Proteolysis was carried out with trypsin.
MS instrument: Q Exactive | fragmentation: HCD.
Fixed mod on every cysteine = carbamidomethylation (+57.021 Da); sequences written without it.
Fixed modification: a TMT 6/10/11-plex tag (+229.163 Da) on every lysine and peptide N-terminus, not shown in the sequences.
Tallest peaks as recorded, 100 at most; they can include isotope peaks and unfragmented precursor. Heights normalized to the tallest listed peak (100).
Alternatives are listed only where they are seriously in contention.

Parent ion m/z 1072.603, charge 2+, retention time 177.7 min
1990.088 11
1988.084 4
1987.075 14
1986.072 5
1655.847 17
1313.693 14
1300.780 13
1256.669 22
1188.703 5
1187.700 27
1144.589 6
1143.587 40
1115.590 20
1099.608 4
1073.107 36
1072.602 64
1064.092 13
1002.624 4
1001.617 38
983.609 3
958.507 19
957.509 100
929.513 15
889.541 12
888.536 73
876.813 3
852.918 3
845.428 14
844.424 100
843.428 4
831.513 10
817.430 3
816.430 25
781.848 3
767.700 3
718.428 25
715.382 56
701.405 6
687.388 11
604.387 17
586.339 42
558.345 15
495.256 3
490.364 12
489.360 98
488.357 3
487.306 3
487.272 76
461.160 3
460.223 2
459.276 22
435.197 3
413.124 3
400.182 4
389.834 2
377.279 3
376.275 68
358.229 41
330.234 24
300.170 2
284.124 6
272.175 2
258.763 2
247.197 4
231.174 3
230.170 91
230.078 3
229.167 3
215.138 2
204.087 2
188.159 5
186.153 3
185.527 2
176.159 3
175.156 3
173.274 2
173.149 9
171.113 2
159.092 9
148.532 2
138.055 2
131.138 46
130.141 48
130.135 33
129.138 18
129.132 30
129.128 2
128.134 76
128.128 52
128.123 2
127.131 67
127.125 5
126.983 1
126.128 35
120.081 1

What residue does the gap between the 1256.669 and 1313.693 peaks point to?
The gap amounts to 57.024; the matching residue is glycine (G) at residue mass 57.021.

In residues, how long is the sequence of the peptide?
Length: 14 residues.

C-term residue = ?
The residue is lysine (K).

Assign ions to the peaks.
y1 +K at 376.275; y2 +L at 489.360; y3 +D at 604.387; y4 +N at 718.428; y5 +L at 831.513; y6 +G at 888.536; y7 +I at 1001.617; y8 +W at 1187.700; y9 +L at 1300.780; b1 +Q at 358.229; b2 +E at 487.272; b3 +V at 586.339; b4 +E at 715.382; b5 +E at 844.424; b6 +L at 957.509; b7 +W at 1143.587; b8 +I at 1256.669; b9 +G at 1313.693; b12 +LND at 1655.847; y4-NH3 at 701.405; y7-H2O at 983.609; a1 at 330.234; a2 at 459.276; a3 at 558.345; a4 at 687.388; a5 at 816.430; a6 at 929.513; a7 at 1115.590; p-NH3(2+) at 1064.092; p(2+) at 1072.602; internal-IG at 171.113; internal-ND at 230.078; internal-LW-CO at 272.175; internal-LW at 300.170; internal-GLND at 400.182; W immonium at 159.092; whole tag at 230.170; tag reporter at 126.128; tag reporter at 127.125; tag reporter at 127.131; tag reporter at 128.123; tag reporter at 128.128; tag reporter at 128.134; tag reporter at 129.128; tag reporter at 129.132; tag reporter at 129.138; tag reporter at 130.135; tag reporter at 130.141; tag reporter at 131.138; whole tag isotope at 231.174; y1 isotope at 377.279; y2 isotope at 490.364; a5 isotope at 817.430; b5 isotope at 845.428; y6 isotope at 889.541; b6 isotope at 958.507; y7 isotope at 1002.624; p(2+) isotope at 1073.107; b7 isotope at 1144.589; y8 isotope at 1188.703

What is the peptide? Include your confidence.
QEVEELWIGLNDLK
Estimated confidence: near certain
Runners-up: none in contention